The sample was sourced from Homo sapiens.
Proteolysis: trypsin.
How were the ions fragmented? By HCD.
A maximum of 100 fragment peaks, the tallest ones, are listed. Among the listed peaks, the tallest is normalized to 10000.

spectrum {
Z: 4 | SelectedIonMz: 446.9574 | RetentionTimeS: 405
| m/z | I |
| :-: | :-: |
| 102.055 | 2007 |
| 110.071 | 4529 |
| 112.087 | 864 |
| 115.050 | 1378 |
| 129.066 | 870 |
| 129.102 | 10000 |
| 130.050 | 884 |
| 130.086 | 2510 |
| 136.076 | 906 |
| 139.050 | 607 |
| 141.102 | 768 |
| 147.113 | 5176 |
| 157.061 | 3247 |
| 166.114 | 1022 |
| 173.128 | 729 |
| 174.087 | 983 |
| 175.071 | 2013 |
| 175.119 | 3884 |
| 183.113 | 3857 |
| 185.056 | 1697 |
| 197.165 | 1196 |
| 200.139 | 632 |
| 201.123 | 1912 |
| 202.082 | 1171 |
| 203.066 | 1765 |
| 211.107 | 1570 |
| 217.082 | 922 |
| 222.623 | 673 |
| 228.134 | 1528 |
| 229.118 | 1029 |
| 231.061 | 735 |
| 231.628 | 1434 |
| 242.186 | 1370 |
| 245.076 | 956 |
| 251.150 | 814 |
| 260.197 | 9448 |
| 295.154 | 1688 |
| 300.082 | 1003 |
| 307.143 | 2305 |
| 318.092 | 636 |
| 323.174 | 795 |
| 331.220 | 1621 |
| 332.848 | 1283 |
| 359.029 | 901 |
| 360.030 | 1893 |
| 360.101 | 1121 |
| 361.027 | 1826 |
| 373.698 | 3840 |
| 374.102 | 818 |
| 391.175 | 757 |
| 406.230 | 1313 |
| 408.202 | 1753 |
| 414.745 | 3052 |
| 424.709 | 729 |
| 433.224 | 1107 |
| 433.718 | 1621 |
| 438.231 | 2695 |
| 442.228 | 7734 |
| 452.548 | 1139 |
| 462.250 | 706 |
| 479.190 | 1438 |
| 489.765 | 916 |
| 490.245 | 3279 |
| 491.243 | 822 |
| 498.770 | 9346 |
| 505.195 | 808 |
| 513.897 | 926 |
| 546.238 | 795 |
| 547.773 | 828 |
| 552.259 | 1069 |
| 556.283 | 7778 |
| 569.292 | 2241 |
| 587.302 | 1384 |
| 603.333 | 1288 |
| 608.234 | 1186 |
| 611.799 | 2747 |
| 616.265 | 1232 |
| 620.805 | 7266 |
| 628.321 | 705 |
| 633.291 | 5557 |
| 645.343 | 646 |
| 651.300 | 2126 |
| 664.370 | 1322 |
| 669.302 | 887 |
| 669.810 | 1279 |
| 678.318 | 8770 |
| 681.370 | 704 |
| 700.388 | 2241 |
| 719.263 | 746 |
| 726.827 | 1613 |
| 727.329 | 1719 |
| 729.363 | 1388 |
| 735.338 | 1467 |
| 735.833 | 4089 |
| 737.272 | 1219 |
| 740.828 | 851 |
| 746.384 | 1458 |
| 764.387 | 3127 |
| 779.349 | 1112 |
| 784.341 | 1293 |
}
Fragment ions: 102.055 -> imm E, 110.071 -> imm H, 112.087 -> imm R-NH3, 166.114 -> y2++, 174.087 -> int NS-CO, 175.071 -> int SN[+0.9840]-CO, 175.119 -> y1, 185.056 -> int SN[+0.9840]-H2O, 200.139 -> a2, 201.123 -> int DI-CO, 202.082 -> int NS, 203.066 -> int SN[+0.9840], 211.107 -> b2-NH3, 217.082 -> int DE-CO, 228.134 -> b2, 229.118 -> int DI, 231.061 -> int N[+0.9840]D, 245.076 -> int DE, 251.150 -> int IH, 295.154 -> y7+++, 300.082 -> int SN[+0.9840]D-H2O, 318.092 -> int SN[+0.9840]D, 323.174 -> y5++, 331.220 -> y2, 332.848 -> y8+++, 360.101 -> int N[+0.9840]DE, 373.698 -> y6++, 433.224 -> y7-H2O++, 433.718 -> y7-NH3++, 442.228 -> y7++, 452.548 -> y11+++, 489.765 -> y8-H2O++, 498.770 -> y8++, 547.773 -> y9-NH3++, 556.283 -> y9++, 611.799 -> y10-H2O++, 620.805 -> y10++, 628.321 -> y5-NH3, 645.343 -> y5, 669.810 -> y11-NH3++, 678.318 -> y11++, 726.827 -> y12-H2O++, 727.329 -> y12-H2O++ isotope, 729.363 -> y6-NH3, 735.833 -> y12++, 746.384 -> y6, 779.349 -> y13++
Suggested sequence: LNSN[+0.9840]DEDIHTANERR
Confidence: good, 95%
PTMs: deamidation on N4
Theoretical neutral mass: 1783.8085 Da
Mass error: -4.5 ppm
Explained intensity: 51%
Protein's organism: Homo sapiens
Neutral mass: 1783.800 Da
Order not shown by the fragments: L1-N2, A11-E13